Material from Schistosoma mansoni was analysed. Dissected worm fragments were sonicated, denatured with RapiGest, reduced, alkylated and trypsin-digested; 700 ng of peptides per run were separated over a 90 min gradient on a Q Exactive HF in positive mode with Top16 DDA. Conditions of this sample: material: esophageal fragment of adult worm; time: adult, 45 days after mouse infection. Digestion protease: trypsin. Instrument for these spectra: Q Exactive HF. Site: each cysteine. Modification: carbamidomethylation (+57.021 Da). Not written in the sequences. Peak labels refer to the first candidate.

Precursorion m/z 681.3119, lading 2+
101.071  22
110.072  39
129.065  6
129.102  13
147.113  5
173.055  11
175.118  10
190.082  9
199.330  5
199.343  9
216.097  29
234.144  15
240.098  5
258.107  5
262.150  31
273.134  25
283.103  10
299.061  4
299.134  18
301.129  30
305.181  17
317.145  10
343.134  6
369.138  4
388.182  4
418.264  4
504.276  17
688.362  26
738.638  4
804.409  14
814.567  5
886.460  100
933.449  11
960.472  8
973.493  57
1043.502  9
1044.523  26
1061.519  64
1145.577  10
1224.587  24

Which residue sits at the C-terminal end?
The residue is lysine (K).

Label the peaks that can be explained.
{"y(1)": 147.11, "y(2)": 234.14, "y(3)": 305.18, "y(4)": 418.26, "y(7)": 804.41, "y(8)": 933.45, "b(2)": 173.06, "y(1)-H2O": 129.10, "y(9)-H2O": 1043.50, "b(3)-H2O": 283.10, "imm. Q": 101.07}

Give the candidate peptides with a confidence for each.
DGQQEEQELASK, firm
Apparently also in the isolation window: TNTASPTPITDSR (2+, m/z 680.84): y(1) 175.12, b(2) 216.10, y(2) 262.15, b(3) 317.15, b(4) 388.18, y(6) 688.36, y(8) 886.46, y(9) 973.49, y(10) 1044.52, y(11) 1145.58